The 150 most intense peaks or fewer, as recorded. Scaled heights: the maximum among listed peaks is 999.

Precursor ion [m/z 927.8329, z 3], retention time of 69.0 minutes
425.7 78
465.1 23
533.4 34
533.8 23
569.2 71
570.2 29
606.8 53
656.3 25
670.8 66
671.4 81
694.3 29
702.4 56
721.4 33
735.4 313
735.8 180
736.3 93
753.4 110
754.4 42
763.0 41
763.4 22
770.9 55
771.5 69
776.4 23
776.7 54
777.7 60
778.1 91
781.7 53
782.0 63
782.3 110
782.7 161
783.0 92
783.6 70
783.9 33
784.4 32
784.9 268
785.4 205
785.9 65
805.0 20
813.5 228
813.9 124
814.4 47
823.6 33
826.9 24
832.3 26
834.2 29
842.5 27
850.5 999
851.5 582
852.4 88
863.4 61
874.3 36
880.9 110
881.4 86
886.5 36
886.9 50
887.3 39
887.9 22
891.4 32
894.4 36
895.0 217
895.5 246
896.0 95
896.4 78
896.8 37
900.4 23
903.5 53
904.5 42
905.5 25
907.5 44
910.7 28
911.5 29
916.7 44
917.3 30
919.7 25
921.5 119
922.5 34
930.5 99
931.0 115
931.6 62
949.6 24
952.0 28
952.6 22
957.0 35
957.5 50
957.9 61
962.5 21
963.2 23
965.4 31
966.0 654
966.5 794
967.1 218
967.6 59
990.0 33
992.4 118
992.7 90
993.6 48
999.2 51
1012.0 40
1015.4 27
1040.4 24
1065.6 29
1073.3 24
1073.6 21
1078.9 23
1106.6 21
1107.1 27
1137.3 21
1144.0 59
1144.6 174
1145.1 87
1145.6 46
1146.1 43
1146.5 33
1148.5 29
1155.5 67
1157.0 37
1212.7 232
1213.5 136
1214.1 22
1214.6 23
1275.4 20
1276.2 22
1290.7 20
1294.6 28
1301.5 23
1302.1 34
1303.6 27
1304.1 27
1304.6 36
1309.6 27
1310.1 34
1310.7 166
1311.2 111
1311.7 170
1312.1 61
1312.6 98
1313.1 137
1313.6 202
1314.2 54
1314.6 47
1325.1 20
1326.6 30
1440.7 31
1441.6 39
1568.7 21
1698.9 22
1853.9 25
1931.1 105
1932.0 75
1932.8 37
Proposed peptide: [TMTpro]-QLRPEHFQEVGYAAPPSPPLSR selected as M+1
Estimated confidence: fair
Alternatives: none
Annotation: 753.4 -> y7; 850.5 -> y8 +P; 921.5 -> y9 +A; 992.7 -> y10 +A; 1311.7 -> y13 +VGY; 1440.7 -> y14 +E; 702.4 -> b3 +[TMTpro]-QLR; 1065.6 -> b6 +PEH; 735.8 -> b9++ +FQE; 813.5 -> b11++ +VG; 895.0 -> b12++ +Y; 930.5 -> b13++ +A; 1931.1 -> b14 +A; 966.5 -> b14++; 1106.6 -> b17++ +PPS; 1303.6 -> b21++; 903.5 -> y9-H2O; 784.9 -> y15++ or b10++; 1212.7 -> y12 or b7; 754.4 -> y7 M+1; 851.5 -> y8 M+1; 922.5 -> y9 M+1; 993.6 -> y10 M+1; 1932.0 -> b14 M+1

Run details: This one is from Macaca mulatta. Adult male rhesus macaques consumed daily THC edibles with stepwise dose increases, then stopped THC; each animal served as its own control. Seminal fluid was sampled before THC, at moderate and heavy THC doses, and after discontinuation, and compared by TMT quantitative proteomics. Experimental condition: run type: fraction series; material: seminal fluid; mixed conditions: pre-THC, moderate THC, heavy THC and post-discontinuation samples plus pooled reference. The protein sample was treated with trypsin for digestion. The instrument used was Orbitrap Fusion. The fragment scans are low resolution (about ±0.5 m/z).